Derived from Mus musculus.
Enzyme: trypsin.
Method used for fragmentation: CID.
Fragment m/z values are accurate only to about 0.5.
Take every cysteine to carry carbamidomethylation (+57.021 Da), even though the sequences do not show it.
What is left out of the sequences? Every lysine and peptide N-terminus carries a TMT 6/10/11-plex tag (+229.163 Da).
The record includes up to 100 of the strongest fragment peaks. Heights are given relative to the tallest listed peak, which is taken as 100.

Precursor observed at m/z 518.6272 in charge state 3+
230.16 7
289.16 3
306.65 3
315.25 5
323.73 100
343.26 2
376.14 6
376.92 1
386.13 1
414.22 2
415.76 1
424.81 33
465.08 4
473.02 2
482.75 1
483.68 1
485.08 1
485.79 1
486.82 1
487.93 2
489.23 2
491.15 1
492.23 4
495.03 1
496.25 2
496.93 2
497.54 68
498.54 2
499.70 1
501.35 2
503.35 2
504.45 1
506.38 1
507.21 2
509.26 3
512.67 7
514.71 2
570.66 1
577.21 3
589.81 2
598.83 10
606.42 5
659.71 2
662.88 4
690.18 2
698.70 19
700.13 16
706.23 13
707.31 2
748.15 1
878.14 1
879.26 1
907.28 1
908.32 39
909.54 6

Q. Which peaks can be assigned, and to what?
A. 323.73: y3^2 | 908.32: b6 | 424.81: y5^2 | 706.23: b4 | 512.67: prec-18^3 | 376.14: y1 | 315.25: a1 | 606.42: y8^2 | 577.21: b3 | 589.81: b8^2 | 707.31: b4 13C | 489.23: y6^2 | 414.22: b2

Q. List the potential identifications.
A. LAYESDNRK [98%]

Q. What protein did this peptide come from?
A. Tetratricopeptide repeat protein 19, mitochondrial (Ttc19, Q8CC21), residues 116 to 124.

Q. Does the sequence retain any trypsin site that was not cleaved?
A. The missed-cleavage count is 1, with no cut after R8.

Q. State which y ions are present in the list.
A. y1, y3, y5, y6 and y8.

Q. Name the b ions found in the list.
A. b2, b3, b4, b6 and b8.